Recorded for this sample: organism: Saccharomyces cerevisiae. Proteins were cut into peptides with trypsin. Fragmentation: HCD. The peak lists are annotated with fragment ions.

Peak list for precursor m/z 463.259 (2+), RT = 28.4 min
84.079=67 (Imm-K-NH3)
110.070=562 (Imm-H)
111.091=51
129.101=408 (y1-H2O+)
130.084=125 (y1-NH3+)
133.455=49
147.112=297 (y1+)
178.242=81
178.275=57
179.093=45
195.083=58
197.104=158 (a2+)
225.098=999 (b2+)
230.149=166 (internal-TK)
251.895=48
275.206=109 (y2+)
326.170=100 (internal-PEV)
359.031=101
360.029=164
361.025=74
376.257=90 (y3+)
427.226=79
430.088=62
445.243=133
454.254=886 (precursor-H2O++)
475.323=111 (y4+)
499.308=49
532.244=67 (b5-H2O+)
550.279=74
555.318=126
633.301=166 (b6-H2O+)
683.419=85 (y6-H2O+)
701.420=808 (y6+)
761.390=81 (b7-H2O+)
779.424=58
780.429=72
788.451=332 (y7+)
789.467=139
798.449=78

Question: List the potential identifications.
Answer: HSPEVTKK (near certain)

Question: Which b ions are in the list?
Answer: b2.

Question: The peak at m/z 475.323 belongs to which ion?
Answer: It is y4+ at m/z 475.323: the last 4 residues (VTKK), charge 1+.